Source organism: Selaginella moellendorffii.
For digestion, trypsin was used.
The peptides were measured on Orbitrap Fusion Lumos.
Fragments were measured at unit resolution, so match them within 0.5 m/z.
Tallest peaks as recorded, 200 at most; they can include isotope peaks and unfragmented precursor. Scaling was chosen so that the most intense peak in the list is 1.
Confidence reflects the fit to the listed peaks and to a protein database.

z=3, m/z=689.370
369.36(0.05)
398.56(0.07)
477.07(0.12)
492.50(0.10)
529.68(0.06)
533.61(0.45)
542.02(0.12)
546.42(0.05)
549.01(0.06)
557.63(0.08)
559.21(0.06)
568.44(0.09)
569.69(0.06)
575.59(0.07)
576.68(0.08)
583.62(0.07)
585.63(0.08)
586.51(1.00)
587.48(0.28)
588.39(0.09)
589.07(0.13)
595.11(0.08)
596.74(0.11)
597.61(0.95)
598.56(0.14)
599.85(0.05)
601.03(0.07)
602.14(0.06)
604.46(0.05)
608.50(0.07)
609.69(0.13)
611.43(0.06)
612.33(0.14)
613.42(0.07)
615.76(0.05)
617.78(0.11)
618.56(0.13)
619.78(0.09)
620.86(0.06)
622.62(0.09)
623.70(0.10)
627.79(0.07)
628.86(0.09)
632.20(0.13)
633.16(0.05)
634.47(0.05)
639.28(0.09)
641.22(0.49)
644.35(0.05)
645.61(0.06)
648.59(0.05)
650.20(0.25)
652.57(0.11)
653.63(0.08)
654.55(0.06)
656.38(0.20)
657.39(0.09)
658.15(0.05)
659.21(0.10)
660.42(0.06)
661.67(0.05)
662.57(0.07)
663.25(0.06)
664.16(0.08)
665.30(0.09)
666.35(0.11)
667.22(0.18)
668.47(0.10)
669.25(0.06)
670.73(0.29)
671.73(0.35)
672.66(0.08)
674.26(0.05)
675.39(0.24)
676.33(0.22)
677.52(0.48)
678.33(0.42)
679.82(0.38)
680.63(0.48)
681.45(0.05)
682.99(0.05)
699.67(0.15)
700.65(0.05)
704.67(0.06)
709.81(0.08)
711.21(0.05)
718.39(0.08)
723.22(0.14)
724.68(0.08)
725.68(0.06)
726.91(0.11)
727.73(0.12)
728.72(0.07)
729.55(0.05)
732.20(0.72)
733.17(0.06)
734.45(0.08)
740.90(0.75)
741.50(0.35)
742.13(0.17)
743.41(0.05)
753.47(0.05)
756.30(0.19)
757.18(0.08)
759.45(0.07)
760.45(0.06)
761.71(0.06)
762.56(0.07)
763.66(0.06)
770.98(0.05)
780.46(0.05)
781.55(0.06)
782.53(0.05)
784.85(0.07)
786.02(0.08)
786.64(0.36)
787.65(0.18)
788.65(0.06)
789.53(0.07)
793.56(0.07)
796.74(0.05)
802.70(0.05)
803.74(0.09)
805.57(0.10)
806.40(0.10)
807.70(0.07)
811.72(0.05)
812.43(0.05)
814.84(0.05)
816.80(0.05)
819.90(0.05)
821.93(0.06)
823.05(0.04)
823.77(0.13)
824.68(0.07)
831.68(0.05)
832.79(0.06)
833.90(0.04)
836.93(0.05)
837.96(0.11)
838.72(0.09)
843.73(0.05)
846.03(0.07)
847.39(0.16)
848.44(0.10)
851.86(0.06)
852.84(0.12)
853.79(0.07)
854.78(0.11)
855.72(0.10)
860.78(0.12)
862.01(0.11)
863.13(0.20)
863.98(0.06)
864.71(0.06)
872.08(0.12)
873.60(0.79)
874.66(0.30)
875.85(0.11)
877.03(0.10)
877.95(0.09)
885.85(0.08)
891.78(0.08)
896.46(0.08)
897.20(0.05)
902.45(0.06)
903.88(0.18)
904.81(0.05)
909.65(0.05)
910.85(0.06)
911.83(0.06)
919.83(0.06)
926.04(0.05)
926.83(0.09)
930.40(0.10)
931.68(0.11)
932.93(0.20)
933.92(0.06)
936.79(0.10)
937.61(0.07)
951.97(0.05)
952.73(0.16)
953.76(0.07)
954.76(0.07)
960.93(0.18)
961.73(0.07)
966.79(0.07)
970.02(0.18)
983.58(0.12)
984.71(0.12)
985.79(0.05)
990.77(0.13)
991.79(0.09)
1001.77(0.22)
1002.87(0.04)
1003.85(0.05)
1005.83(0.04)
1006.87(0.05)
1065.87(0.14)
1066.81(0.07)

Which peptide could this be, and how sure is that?
- KVMDHLVELQSSIPDLNK - 99%

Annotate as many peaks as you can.
477.07 b(8)²⁺, 533.61 b(9)²⁺, 586.51 y(5), 587.48 y(5) 13C, 597.61 b(10)²⁺, 611.43 b(5), 622.62 y(11)²⁺, 641.22 b(11)²⁺, 699.67 y(6), 700.65 y(6) 13C, 724.68 b(6), 732.20 b(13)-H2O²⁺, 740.90 b(13)²⁺, 786.64 y(7), 787.65 y(7) 13C, 847.39 b(15)²⁺, 854.78 y(15)²⁺, 873.60 y(8), 874.66 y(8) 13C, 903.88 b(16)²⁺, 952.73 b(8), 953.76 b(8) 13C, 960.93 b(17)²⁺ or y(17)-H2O²⁺, 1001.77 y(9), 1002.87 y(9) 13C, 1065.87 b(9), 1066.81 b(9) 13C

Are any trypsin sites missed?
Cleavage was missed after K1, for a total of 1.

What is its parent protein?
phosphoglucomutase (alpha-D-glucose-1,6-bisphosphate-dependent) (SELMODRAFT_270074, D8TDK3), residues 463 to 480 (shared; other genes: 1).